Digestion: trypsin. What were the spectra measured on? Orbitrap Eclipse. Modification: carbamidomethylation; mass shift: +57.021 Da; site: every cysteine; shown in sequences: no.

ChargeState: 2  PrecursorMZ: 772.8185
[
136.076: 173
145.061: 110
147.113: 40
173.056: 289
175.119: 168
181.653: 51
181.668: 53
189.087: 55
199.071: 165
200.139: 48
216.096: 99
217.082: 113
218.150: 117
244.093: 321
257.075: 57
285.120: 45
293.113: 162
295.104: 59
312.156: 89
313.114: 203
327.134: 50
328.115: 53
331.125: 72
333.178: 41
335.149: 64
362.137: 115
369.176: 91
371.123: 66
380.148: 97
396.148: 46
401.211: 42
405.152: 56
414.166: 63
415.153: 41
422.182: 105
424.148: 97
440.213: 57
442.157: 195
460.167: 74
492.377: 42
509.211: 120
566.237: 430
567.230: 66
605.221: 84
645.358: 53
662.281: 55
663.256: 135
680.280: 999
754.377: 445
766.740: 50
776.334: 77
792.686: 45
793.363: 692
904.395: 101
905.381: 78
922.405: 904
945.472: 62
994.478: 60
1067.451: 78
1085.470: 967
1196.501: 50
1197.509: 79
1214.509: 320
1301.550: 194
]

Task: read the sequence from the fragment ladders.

At charge 2+, a precursor m/z of 772.8185 gives a neutral mass of 1543.622 Da.

y ladder as read from the C-terminus, with water plus a proton (19.018) as the base:
y1 175.119: +156.101 = R
y2 335.149: +160.030 = C(+57.02)
y3 422.182: +87.033 = S
y4 509.211: +87.029 = S
y5 566.237: +57.026 = G
y6 680.280: +114.043 = N
y7 793.363: +113.083 = L/I
y8 922.405: +129.042 = E
y9 1085.470: +163.065 = Y
y10 1214.509: +129.039 = E
y11 1301.550: +87.041 = S
Taking the last y ion from MH+ leaves 243.08 = possibly D + Q, or E + N

b series (read from the N-terminus; start 1.007, a proton):
b2 173.056: +172.049 = possibly D + G
b3 244.093: +71.037 = A
b4 331.125: +87.032 = S
b5 460.167: +129.042 = E

That gives {172.049}ASEYELNGSSCR; these steps do not settle the rest. Mass does not tell L from I, so L stands for either.

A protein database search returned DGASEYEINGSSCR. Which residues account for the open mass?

- DG: calculated 172.048, observed 172.049
Calculated mass 1543.621 Da; observed 1543.622 Da.

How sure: 99%
Peak annotations: [(136.076, "imm. Y"), (145.061, "a2"), (173.056, "b2"), (175.119, "y1"), (189.087, "int SE-CO"), (199.071, "int SE-H2O"), (216.096, "a3"), (217.082, "int SE"), (244.093, "b3"), (293.113, "int EY"), (313.114, "b4-H2O"), (331.125, "b4"), (335.149, "y2"), (362.137, "int SEY-H2O"), (380.148, "int SEY"), (405.152, "y3-NH3"), (422.182, "y3"), (442.157, "b5-H2O"), (460.167, "b5"), (509.211, "y4"), (566.237, "y5"), (605.221, "b6-H2O"), (663.256, "y6-NH3"), (680.280, "y6"), (776.334, "y7-NH3"), (793.363, "y7"), (904.395, "y8-H2O"), (905.381, "y8-NH3"), (922.405, "y8"), (1067.451, "y9-H2O"), (1085.470, "y9"), (1196.501, "y10-H2O"), (1214.509, "y10"), (1301.550, "y11")]